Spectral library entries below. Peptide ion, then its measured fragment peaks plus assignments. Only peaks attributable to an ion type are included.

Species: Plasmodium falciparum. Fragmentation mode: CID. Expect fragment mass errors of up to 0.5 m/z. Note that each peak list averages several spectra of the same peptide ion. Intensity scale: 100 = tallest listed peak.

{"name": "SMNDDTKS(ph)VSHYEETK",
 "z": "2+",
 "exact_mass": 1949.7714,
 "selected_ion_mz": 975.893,
 "ions": [[893.5, 3.0, "y7"], [894.5, 1.8, "y7 M+1"], [927.2, 100.0, "precursor-H3PO4 2+"], [942.3, 2.2, "b8-NH3"], [1061.5, 2.8, "y9-H3PO4"], [1062.4, 1.3, "y9-H3PO4 M+1"]]}
Est. probability: 0.85
Not ruled out: S(ph)MNDDTKSVSHYEETK - 0.10

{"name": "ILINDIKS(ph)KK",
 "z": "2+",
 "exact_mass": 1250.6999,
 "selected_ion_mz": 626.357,
 "ions": [[464.5, 4.3, "y8-H3PO4 2+"], [577.6, 100.0, "precursor-H3PO4 2+"], [585.4, 1.9, "y5-H3PO4"], [682.5, 3.1, "b6"], [810.6, 3.7, "b7"], [1007.7, 1.3, "b9-H3PO4"], [1105.7, 1.0, "b9"]]}
Est. probability: 0.99

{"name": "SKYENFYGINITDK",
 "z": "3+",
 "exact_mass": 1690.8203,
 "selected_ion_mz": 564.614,
 "ions": [[216.1, 11.3, "b2"], [363.1, 36.9, "y3"], [380.7, 13.9, "y7 2+"], [385.3, 13.2, "b6 2+"], [476.4, 23.6, "y4"], [551.9, 33.5, "b9 2+"], [590.3, 84.5, "y5"], [591.5, 16.4, "y5 M+1"], [665.5, 13.1, "b11 2+"], [716.3, 36.1, "b12 2+"], [738.8, 15.7, "y12 2+"], [760.4, 100.0, "y7"], [761.5, 43.3, "y7 M+1"], [769.4, 28.2, "b6"], [773.8, 11.9, "b13 2+"], [923.5, 16.2, "y8"], [924.6, 12.2, "y8 M+1"]]}
Est. probability: 0.99